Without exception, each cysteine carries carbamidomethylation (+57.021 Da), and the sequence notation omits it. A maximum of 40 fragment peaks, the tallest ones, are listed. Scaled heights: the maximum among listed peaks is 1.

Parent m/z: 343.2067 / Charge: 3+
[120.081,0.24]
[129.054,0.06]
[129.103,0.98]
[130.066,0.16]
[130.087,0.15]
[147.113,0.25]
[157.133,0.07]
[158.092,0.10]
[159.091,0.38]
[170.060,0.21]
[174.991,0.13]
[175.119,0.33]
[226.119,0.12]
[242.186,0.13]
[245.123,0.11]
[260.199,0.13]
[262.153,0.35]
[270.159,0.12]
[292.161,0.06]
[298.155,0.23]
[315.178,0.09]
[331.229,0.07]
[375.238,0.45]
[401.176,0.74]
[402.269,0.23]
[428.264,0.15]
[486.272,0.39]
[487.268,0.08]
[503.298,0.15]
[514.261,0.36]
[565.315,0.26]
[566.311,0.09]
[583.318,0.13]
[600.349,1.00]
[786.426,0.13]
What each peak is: 175.12 [y1 +R], 262.15 [y2 +S], 375.24 [y3 +L], 503.30 [y4 +Q], 600.35 [y5 +P], 786.43 [y6 +W], 242.19 [b2 +LK], 428.26 [b3 +W], 158.09 [y1-NH3], 245.12 [y2-NH3], 486.27 [y4-NH3], 583.32 [y5-NH3], 292.16 [y5-NH3++], 226.12 [int(PQ)], 159.09 [immonium W]
Potential peptides:
- LKWPQLSR 99%
Theoretical neutral mass: 1026.5974 Da
Precursor mass error: +0.8 ppm
Backbone bonds with an ion: 6 of 7
From protein: Retinoid-inducible serine carboxypeptidase (Scpep1, Q920A6)
Order not fixed by the main ion series: L1-K2

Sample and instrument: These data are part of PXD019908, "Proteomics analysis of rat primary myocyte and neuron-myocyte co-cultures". The specimen is from Rattus norvegicus. Experimental condition: material: neonatal cardiomyocyte and sympathetic neuron co-culture cells; treatment: co-culture with sympathetic stellate neurons. The proteins had been digested by trypsin. The spectra were recorded on Q Exactive.